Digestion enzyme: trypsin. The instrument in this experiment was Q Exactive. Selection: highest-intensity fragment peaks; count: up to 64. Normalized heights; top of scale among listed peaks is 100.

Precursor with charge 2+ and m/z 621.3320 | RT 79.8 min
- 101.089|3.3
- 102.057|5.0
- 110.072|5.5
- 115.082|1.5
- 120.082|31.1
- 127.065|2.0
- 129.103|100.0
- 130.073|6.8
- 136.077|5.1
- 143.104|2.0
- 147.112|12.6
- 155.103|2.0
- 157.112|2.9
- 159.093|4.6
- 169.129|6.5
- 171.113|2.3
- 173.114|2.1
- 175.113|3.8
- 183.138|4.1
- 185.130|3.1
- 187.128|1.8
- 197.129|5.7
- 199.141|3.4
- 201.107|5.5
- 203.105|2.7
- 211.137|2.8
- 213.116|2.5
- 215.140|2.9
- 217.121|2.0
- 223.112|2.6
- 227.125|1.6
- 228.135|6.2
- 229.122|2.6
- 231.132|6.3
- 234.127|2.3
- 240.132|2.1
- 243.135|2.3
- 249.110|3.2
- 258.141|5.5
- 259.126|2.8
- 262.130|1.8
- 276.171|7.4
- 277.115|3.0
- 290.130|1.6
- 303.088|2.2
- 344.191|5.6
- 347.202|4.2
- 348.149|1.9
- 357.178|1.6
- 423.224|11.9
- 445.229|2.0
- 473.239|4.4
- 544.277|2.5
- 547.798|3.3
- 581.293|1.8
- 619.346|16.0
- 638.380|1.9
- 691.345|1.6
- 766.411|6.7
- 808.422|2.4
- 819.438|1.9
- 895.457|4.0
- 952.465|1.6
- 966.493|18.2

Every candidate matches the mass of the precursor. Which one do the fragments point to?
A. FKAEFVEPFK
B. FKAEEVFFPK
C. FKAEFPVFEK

Answer: C

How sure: secure
Annotation:
y1-H2O	129.103
imm(F)	120.082
b8	966.493
y5	619.346
y1	147.112
y3	423.224
b2	276.171
y6	766.411
y2-H2O	258.141
int EFPV	473.239
b3	347.202
y7	895.457
y9++	547.798
y2-NH3	259.126
b7	819.438